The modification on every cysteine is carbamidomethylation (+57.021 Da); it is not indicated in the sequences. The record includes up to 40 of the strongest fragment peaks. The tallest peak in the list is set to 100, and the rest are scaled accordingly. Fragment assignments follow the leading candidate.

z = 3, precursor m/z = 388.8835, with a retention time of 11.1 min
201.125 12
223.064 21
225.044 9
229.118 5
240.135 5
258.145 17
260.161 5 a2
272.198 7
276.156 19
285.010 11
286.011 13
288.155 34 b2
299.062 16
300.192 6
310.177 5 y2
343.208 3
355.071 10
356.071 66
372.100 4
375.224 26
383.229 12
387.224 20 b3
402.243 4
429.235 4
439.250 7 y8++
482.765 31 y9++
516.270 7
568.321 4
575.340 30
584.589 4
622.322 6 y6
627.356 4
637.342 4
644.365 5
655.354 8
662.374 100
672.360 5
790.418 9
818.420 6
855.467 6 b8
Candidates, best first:
1. K(lac)SVRPGASYK	more likely than not

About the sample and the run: Sampled organism(s): Homo sapiens. Recorded for this sample: strain: HepG2; material: cells; health: hepatoblastoma; genotype: wild type; extract: lysine lactylation peptide enrichment (pan anti-Kla). The digesting enzyme was trypsin. Mass spectrometer Q Exactive HF, fragmentation HCD.